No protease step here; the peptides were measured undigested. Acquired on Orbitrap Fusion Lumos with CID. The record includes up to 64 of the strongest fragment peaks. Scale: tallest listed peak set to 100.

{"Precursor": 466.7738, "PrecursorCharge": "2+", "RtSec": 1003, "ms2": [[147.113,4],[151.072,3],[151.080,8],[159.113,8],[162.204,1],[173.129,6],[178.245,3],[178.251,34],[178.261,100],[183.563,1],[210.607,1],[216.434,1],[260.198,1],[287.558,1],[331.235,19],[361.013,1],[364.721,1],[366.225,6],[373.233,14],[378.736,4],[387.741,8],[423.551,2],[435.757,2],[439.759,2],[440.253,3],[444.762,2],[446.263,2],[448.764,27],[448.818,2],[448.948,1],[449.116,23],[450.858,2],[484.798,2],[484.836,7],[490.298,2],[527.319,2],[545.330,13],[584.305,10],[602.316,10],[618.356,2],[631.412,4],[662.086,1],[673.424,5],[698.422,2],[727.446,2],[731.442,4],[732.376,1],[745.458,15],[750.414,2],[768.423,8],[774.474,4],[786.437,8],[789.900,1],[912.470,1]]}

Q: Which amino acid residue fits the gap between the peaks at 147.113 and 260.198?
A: Taking the difference yields 113.085, in agreement with leucine or isoleucine (L/I), residue mass 113.084.

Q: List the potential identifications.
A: GTTKVDALK
Confidence: near certain

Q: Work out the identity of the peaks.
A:
147.11: y1
260.20: y2
331.24: y3
378.74: y7-H2O++
387.74: y7++
446.26: y4
527.32: y5-H2O
545.33: y5
584.31: b6-H2O
602.32: b6
673.42: y6
768.42: b8-H2O
774.47: y7
786.44: b8

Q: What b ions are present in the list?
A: b6 and b8.

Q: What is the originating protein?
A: Mitochondrial inner membrane protein Mpv17 (MPV17, P39210), residues 79 to 87.